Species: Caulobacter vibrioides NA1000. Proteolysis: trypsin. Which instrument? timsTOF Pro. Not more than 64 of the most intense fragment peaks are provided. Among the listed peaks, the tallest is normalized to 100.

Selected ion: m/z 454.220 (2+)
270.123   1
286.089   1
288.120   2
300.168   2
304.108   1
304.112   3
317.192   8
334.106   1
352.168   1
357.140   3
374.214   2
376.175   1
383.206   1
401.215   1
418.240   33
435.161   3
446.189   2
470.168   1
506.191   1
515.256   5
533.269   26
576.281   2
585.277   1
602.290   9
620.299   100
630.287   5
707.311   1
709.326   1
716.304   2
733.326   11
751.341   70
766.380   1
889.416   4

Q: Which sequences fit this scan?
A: GVMSDTAAR (99%)

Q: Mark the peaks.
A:
m/z 288.120: int(DTA)
m/z 300.168: y3-NH3+
m/z 304.112: int(SDT)
m/z 317.192: y3+
m/z 334.106: int(MSD)
m/z 376.175: y7++
m/z 401.215: y4-NH3+
m/z 418.240: y4+
m/z 515.256: y5-H2O+
m/z 533.269: y5+
m/z 602.290: y6-H2O+
m/z 620.299: y6+
m/z 733.326: b8+
m/z 751.341: y7+

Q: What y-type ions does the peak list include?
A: y3, y4, y5, y6 and y7.